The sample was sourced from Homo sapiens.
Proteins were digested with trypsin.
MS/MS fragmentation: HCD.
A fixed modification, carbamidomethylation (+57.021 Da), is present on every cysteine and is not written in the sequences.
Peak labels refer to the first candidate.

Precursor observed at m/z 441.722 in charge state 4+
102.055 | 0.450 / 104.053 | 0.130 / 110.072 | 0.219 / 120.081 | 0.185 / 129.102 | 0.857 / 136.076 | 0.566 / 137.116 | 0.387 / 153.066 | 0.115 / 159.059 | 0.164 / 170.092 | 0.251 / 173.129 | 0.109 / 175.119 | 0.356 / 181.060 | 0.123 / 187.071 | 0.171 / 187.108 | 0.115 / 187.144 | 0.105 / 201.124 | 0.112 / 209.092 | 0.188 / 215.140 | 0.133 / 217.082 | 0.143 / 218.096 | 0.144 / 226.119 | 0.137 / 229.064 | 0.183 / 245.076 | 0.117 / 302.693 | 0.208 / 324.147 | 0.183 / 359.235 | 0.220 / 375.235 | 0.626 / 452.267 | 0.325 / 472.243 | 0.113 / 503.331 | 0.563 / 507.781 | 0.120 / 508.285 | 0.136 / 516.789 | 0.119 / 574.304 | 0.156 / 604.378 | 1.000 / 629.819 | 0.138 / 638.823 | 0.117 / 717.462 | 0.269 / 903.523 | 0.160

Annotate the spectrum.
604.378 is y5 | 375.235 is y3 | 503.331 is y4 | 102.055 is imm(E) | 175.119 is y1 | 452.267 is y8++ | 717.462 is y6 | 359.235 is y6++ | 302.693 is y5++ | 229.064 is b2-NH3 | 187.071 is internal EG | 903.523 is y8 | 574.304 is y10++ | 218.096 is a2 | 217.082 is internal ED-CO | 629.819 is y11-H2O++ | 508.285 is y9-H2O++ iso1 | 215.140 is internal IT | 104.053 is imm(M) | 507.781 is y9-H2O++ | 516.789 is y9++ | 245.076 is internal ED | 638.823 is y11++ | 201.124 is internal SL | 173.129 is internal SL-CO | 187.144 is internal IT-CO

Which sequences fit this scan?
NMNKEDEGEITKSLR
Chance of being right: 99%

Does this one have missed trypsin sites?
2, namely after K4 and K12.

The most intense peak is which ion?
At m/z 604.378 the ion is y5, which denotes the last 5 residues (TKSLR), charge 1+.

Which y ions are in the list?
y1, y3, y4, y5, y6, y8, y9, y10 and y11.

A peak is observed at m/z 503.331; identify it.
The m/z 503.331 peak is y4, meaning the last 4 residues (KSLR), charge 1+.